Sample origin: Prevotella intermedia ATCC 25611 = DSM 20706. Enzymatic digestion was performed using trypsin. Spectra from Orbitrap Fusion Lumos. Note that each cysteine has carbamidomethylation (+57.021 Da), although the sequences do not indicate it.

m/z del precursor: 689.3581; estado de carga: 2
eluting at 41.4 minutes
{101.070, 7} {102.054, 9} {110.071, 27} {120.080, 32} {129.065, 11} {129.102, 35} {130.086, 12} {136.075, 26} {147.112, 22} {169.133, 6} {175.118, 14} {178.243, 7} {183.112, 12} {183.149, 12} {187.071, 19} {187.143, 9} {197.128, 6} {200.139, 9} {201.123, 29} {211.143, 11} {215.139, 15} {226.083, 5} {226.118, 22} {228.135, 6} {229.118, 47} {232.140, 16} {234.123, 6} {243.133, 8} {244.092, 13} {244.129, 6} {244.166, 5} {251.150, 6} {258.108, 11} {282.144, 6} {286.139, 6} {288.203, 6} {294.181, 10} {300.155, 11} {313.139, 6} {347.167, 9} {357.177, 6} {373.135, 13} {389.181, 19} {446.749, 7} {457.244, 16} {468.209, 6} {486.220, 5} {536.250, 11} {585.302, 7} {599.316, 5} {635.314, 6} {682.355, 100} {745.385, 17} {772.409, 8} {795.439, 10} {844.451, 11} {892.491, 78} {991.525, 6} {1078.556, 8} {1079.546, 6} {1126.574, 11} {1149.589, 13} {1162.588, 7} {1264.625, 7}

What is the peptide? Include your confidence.
LDAGEPLPQYFK
Conf.: confident
Other candidates: none in contention

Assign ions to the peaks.
101.070 (imm Q), 102.054 (imm E), 120.080 (imm F), 129.065 (AG internal), 129.102 (y1-H2O), 130.086 (y1-NH3), 136.075 (imm Y), 147.112 (y1), 183.149 (PL-CO internal), 187.071 (DA internal), 201.123 (a2), 211.143 (PL internal), 226.118 (PQ internal), 229.118 (b2), 244.092 (DAG internal), 258.108 (AGE internal), 282.144 (b3-H2O), 294.181 (y2), 300.155 (b3), 357.177 (b4), 373.135 (DAGE internal), 389.181 (PQY internal), 446.749 (y7²⁺), 457.244 (y3), 468.209 (b5-H2O), 486.220 (b5), 536.250 (PQYF internal), 585.302 (y4), 599.316 (PLPQY internal), 682.355 (y5), 795.439 (y6), 892.491 (y7), 1078.556 (y9), 1149.589 (y10), 1264.625 (y11)

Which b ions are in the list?
b2, b3, b4 and b5.

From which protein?
Fumarate hydratase class I (CTM58_01140, A0A2M8TSB0), residues 404 to 415 (shared; other genes: 13).

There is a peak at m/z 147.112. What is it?
The signal at m/z 147.112 is annotated y1: the last residue (K), charge 1+.

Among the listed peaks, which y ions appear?
y1, y2, y3, y4, y5, y6, y7, y9, y10 and y11.